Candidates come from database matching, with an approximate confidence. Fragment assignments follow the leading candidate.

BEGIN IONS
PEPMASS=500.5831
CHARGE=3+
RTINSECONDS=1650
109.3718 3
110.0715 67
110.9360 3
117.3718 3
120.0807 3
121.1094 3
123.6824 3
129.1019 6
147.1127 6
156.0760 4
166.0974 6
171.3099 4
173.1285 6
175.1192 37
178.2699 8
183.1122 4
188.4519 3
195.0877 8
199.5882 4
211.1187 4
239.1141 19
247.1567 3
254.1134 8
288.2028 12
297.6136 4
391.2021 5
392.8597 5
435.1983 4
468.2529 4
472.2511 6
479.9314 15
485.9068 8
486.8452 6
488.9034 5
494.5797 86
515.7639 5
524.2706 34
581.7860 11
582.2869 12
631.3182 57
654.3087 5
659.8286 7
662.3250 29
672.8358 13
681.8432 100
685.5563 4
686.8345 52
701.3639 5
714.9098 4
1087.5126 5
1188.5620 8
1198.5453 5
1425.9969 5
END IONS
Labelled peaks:
  175.1192 y1 +R
  662.3250 y6
  524.2706 y9++ +QTR
  581.7860 y10++ +D
  631.3182 y11++ +V
  681.8432 y12++ +T
  239.1141 b2 +HT
  672.8358 y12-H2O++
  435.1983 b4-H2O
  654.3087 b12-H2O++
  211.1187 a2
  494.5797 precursor-H2O+++
  110.0715 imm H
  120.0807 imm F
  582.2869 y10++ M+1
Peptide: HTVDQTRPGAFDR (0.99)
Modified residues: none
Elemental formula: C63H98N22O21
Calculated monoisotopic mass: 1498.7277 Da
Mass error: -0.1 ppm
Explained intensity: 66%
Residues the ladder does not order: Q5-R7, P8-D12

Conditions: Taxonomy: Homo sapiens. Cleaved with trypsin. MS/MS acquired on Orbitrap Fusion Lumos.